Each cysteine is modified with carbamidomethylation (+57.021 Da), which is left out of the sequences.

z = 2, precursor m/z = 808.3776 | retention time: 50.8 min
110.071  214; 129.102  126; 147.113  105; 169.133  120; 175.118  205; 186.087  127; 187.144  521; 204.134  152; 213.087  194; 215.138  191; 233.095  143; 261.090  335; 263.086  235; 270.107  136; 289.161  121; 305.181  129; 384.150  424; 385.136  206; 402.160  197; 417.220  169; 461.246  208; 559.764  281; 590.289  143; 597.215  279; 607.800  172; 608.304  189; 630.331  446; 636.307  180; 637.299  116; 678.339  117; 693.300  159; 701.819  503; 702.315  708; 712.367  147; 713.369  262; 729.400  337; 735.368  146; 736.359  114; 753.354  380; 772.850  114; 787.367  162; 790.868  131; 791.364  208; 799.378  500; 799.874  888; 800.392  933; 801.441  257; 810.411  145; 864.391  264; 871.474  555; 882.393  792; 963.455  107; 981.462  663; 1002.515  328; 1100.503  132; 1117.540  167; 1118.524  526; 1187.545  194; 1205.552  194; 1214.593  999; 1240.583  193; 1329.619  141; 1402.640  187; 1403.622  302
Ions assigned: y1 = 175.118; b2 = 186.087; b3-17 = 270.107; y2 = 289.161; b4-18 = 384.150; b4-17 = 385.136; b4 = 402.160; y3 = 417.220; b6-17 = 597.215; y11^2 = 607.800; y11^2 iso1 = 608.304; y5 = 630.331; y6-17 = 712.367; y6 = 729.400; parent-18^2 = 799.378; parent-18^2 iso1 = 799.874; y8 = 871.474; y9 = 1002.515; y10 = 1117.540; y11 = 1214.593; y12 = 1329.619
Best hit: QGTDPDMAAVNVQNR [0.99]
Modified residues: none
Chemical formula: C64H106N22O25S
Mass error: -0.8 ppm
Matched intensity: 37%
Bond coverage: 11 of 14

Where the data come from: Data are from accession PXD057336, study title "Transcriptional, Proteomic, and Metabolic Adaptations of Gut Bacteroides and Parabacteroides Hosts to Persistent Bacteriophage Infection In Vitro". The protease used was trypsin. Instrument: Orbitrap Exploris 480 (fragmentation by HCD).